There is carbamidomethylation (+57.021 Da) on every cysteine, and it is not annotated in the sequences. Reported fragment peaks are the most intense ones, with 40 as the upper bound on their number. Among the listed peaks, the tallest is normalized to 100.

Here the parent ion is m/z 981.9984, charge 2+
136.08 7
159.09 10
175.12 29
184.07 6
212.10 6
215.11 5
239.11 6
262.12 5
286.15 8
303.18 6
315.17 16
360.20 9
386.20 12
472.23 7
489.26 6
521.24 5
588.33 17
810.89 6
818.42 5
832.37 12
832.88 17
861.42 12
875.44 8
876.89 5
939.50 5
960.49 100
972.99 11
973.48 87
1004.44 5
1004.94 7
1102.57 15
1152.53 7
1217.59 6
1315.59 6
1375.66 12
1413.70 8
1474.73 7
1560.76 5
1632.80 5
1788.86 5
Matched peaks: y(1) (175.12) | y(2) (303.18) | y(3) (489.26) | y(4) (588.33) | y(7) (875.44) | y(9) (1102.57) | y(10) (1217.59) | b(3) (315.17) | b(4) (386.20) | b(8) (861.42) | b(13) (1375.66) | b(14) (1474.73) | b(16) (1788.86) | y(2)-NH3 (286.15) | y(3)-NH3 (472.23) | y(12)-NH3 (1413.70) | y(13)-NH3 (1560.76) | b(2)-H2O (184.07) | prec-H2O++ (972.99) | prec-NH3++ (973.48) | imm(W) (159.09)
Peptide matches:
1) [+43.0058]-SALAFGRDQVSAEVWQR	90%
Chemical formula: C85H131N27O27; Precursor mass error: +5.8 ppm; Matched intensity: 57%; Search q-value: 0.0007

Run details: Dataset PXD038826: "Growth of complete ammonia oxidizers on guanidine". The biological material was derived from Candidatus Nitrospira inopinata. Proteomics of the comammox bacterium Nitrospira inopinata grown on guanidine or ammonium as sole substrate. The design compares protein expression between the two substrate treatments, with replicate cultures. The peptides come from proteins digested with trypsin. Fragmentation by HCD; spectra measured on Q Exactive HF.